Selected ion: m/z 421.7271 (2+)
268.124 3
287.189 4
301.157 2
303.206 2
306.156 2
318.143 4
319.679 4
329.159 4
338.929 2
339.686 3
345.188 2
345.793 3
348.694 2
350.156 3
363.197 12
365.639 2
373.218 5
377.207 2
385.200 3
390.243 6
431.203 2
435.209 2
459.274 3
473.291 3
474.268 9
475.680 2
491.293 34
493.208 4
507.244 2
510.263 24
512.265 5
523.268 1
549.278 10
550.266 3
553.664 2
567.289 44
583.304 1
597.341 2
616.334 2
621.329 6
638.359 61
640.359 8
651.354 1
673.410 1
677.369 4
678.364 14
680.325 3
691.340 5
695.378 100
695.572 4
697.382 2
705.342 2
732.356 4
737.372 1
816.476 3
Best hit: FGFTSRK
Confidence: very strong
Elemental formula: C39H59N11O10; Precursor mass error: -5.9 ppm; Bond coverage: 5 of 6; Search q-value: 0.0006; Measured neutral mass: 841.440 Da; Stretches of unproven order: R6-K7
Fragment assignments: y2 at 303.206; y3 at 390.243; y4 at 491.293; y5 at 638.359; y5(2+) at 319.679; y6 at 695.378; y3-NH3 at 373.218; y4-NH3 at 474.268; y5-NH3 at 621.329; y6-H2O at 677.369; y6-NH3 at 678.364; y6-NH3(2+) at 339.686; int(TSR) at 345.188

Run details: Protease: trypsin. Spectra were acquired on timsTOF Pro.